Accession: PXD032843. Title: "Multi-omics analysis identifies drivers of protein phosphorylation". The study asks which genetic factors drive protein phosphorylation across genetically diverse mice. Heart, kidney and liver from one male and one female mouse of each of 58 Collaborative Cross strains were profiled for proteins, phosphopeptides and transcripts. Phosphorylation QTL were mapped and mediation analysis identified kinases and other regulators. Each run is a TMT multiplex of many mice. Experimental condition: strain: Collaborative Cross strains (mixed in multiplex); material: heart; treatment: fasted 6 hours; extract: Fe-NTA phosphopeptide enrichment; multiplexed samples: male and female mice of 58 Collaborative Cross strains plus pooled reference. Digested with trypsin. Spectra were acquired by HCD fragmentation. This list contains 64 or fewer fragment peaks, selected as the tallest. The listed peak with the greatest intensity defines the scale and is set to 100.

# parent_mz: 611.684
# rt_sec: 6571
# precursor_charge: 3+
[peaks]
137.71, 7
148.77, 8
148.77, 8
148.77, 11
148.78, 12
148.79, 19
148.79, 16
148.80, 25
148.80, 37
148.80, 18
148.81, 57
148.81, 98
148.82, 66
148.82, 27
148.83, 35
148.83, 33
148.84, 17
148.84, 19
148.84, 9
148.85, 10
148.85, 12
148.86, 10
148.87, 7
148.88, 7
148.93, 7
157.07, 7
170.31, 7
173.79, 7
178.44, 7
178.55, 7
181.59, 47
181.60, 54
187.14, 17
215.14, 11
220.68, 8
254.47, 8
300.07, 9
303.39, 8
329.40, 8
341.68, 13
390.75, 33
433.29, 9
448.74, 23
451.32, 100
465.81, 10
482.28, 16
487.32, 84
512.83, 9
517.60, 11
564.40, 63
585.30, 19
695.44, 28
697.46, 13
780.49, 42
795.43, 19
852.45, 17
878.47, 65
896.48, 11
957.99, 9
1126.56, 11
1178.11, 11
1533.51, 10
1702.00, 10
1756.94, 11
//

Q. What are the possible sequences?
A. (tmtpro)-S(ph)LPITIEMLK(tmtpro) (0.99)

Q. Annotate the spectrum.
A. 451.32 is y1, 564.40 is y2, 695.44 is y3, 585.30 is b2, 795.43 is b4, 896.48 is b5, 487.32 is b2-H3PO4, 697.46 is b4-H3PO4, 878.47 is b5-H2O